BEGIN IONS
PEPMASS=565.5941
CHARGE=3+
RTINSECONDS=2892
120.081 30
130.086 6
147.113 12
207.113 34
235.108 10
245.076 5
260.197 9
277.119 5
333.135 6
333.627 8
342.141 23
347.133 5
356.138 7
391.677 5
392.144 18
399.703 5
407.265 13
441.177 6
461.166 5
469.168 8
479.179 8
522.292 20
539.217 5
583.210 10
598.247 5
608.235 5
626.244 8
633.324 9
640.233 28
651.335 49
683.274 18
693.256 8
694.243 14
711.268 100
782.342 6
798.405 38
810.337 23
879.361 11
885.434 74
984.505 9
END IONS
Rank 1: DTDHNGAVSFEDFIK (confidence 99%)
PTMs: none | Elemental formula: C74H107N19O27 | Theoretical neutral mass: 1693.7584 Da | Mass error: +1.2 ppm | Bond coverage: 11 of 14 | Taxon: Homo sapiens | Neutral mass: 1693.760 Da
Annotated peaks: 711.268 = b7, 885.434 = y7, 651.335 = y5, 798.405 = y6, 207.113 = internal SF-CO, 120.081 = imm F, 640.233 = b6, 810.337 = b8, 522.292 = y4, 683.274 = a7, 392.144 = internal FED, 694.243 = b7-NH3, 407.265 = y3, 147.113 = y1, 879.361 = b9-H2O, 235.108 = internal SF, 583.210 = b5, 984.505 = y8, 260.197 = y2, 633.324 = y5-H2O, 693.256 = b7-H2O, 479.179 = internal SFED, 469.168 = b4, 356.138 = b7++, 130.086 = y1-NH3, 782.342 = a8, 277.119 = internal FE, 347.133 = b7-H2O++, 539.217 = internal FEDF, 245.076 = internal ED, 399.703 = y6++

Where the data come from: Species: Homo sapiens. Dissociation method: HCD.